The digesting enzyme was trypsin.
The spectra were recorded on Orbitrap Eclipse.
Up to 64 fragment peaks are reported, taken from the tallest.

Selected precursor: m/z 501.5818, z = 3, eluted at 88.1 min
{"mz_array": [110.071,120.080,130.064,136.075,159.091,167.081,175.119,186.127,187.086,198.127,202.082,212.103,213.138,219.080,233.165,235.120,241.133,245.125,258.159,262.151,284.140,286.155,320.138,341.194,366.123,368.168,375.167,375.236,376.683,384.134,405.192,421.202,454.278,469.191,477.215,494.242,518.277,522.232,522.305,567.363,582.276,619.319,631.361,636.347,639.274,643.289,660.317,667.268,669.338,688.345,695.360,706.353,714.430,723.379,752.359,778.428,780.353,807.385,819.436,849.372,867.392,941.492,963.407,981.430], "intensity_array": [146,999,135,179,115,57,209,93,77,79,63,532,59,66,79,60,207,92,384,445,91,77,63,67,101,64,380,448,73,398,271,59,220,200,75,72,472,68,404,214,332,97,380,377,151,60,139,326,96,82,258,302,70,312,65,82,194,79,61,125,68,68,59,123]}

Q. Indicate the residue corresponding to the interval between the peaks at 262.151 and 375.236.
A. It works out to 113.085, which fits leucine or isoleucine (L/I) (residue mass 113.084).

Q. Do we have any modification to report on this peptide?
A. None.

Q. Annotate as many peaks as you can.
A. 175.119 [y1 +R]; 262.151 [y2 +S]; 375.236 [y3 +L]; 522.305 [y4 +F]; 636.347 [y5 +N]; 723.379 [y6 +S]; 384.134 [b3 +DMH]; 667.268 [b5 +PW]; 780.353 [b6 +L]; 981.430 [b8 +SN]; 245.125 [y2-NH3]; 619.319 [y5-NH3]; 706.353 [y6-NH3]; 819.436 [y7-NH3]; 366.123 [b3-H2O]; 849.372 [b7-H2O]; 963.407 [b8-H2O]; 219.080 [a2]; 639.274 [a5]; 752.359 [a6]; 202.082 [int(SN)]; 235.120 [int(HP)]; 284.140 [int(PW)]; 421.202 [int(HPW)]; 110.071 [immonium H]; 120.080 [immonium F]; 159.091 [immonium W]

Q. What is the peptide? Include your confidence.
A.
- DMHPWLSNFLSR	0.90
Likely also present: WVPNYFLLM[Oxidation]M[Oxidation]R/3 at m/z 501.25, with 286.155 [b2]; 469.191 [y3]; 582.276 [y4]; 660.317 [b5]; 695.360 [y5]; 807.385 [b6]